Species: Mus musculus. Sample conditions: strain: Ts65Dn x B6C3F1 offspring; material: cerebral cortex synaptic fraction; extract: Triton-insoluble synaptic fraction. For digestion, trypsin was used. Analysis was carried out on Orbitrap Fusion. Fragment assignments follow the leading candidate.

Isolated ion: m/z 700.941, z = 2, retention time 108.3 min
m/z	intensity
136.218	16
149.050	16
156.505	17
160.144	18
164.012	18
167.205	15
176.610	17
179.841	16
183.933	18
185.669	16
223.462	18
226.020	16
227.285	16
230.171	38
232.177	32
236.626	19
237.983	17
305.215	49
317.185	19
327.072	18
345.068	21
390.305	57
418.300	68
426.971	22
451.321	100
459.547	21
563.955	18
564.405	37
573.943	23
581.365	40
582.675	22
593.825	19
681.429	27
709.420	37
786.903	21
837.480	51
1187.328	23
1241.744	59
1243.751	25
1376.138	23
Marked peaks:
451.321	y1 +K[TMTpro]
564.405	y2 +I
418.300	b1 +[TMTpro]-L
581.365	b2 +Y
709.420	b4 +GA
837.480	b5 +Q
390.305	a1
681.429	a4
305.215	cleaved tag
Leading candidate: [TMTpro]-LYGAQIK[TMTpro]
Certainty: confident
Close rivals: n/a
PTMs: a TMTpro tag on the N-terminus and a TMTpro tag on K7 | Elemental formula: C53[13C]14H111N11[15N]4O16 | Theoretical neutral mass: 1399.8684 Da | Protein match: CBY1-interacting BAR domain-containing protein 2 (Cibar2, Q3V2J0) | Species: Mus musculus | Observed mass: 1399.867 Da | Residues the ladder does not order: G3-A4